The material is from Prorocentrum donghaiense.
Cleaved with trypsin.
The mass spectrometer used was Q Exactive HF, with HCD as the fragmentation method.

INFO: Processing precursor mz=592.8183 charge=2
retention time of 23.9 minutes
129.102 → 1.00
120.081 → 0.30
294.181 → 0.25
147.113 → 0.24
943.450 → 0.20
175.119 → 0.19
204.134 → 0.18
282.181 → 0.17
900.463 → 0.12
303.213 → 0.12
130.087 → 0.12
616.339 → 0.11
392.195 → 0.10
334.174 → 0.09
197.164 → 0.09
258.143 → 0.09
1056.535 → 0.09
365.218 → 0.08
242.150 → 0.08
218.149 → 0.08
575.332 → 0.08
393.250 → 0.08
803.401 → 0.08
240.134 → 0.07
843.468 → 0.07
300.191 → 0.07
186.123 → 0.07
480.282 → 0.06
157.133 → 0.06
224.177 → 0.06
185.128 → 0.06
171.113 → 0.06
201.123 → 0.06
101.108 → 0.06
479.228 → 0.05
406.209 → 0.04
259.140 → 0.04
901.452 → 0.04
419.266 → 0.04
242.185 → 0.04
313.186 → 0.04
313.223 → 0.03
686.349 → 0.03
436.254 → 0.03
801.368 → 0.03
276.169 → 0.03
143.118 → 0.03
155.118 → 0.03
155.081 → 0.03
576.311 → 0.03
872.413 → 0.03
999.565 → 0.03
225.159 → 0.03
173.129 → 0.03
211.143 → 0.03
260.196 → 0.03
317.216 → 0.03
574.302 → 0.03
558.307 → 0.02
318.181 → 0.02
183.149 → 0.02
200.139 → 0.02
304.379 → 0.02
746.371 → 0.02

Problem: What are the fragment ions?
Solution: y1 +K = 147.113, y2 +A = 218.149, y3 +F = 365.218, y4 +A = 436.254, y6 +SY = 686.349, y8 +AD = 872.413, y9 +A = 943.450, y10 +L = 1056.535, b2 +KL = 242.185, b3 +A = 313.223, y1-H2O = 129.102, y1-NH3 = 130.087, y2-H2O = 200.139, y2-NH3 = 201.123, b2-H2O = 224.177, b2-NH3 = 225.159, a1 = 101.108, immonium F = 120.081

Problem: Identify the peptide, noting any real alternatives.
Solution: KLAADSYAFAK (0.99)

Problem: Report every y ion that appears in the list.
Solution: y1, y2, y3, y4, y6, y8, y9 and y10.

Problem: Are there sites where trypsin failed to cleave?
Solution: 1 (after K1).